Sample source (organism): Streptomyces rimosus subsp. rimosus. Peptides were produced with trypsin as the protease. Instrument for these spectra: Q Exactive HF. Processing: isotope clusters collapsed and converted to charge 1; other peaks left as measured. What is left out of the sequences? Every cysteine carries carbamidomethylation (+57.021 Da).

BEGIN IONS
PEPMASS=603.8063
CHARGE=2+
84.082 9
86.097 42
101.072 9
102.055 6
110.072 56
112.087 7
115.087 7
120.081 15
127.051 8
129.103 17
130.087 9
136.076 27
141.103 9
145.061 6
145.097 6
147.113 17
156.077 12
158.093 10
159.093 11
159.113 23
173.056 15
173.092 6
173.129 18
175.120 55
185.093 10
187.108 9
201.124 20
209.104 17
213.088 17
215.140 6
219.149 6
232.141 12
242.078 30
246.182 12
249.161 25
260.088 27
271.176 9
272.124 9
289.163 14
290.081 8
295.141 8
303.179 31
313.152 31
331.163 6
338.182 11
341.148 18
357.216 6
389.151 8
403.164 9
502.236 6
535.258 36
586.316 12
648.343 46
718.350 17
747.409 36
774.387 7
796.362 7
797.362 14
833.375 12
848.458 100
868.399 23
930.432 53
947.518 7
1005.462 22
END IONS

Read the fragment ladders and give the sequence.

The 2+ precursor at m/z 603.8063 corresponds to a neutral mass of 1205.598 Da.

The y series is read from the C-terminus and starts from water plus a proton (19.018):
y1 147.113: +128.095 = K
y2 246.182: +99.069 = V
y4 535.258: +289.076 = a gap that fits C(+57.02) + E (order open)
y5 648.343: +113.085 = L/I
y6 747.409: +99.066 = V
y7 848.458: +101.049 = T
y8 947.518: +99.060 = V
MH+ minus the last y ion: 259.09 = a gap that fits C(+57.02) + V, or M + Q (order open)

In the b series, reading runs from the N-terminus and begins at a proton (1.007):
b2 173.056: +172.049 = a gap that fits D + G (order open)
b3 260.088: +87.032 = S

Together the steps give {172.049}SVTVL{289.076}VK, with each open stretch written as its mass. I and L are not distinguished.

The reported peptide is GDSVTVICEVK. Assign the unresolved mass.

172.049: GD, 172.048 by calculation
289.076: C[Carbamidomethyl]E, 289.073 by calculation
Its calculated mass is 1205.596 Da, and the precursor gives 1205.598.

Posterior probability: 0.99
Marked peaks: 147.113 y1; 246.182 y2; 535.258 y4; 648.343 y5; 747.409 y6; 848.458 y7; 947.518 y8; 173.056 b2; 260.088 b3; 129.103 y1-H2O; 130.087 y1-NH3; 357.216 y3-H2O; 242.078 b3-H2O; 341.148 b4-H2O; 145.061 a2; 389.151 internal CEV; 403.164 internal ICE; 502.236 internal VICE; 84.082 K-NH3 immonium; 86.097 L/I immonium; 102.055 E immonium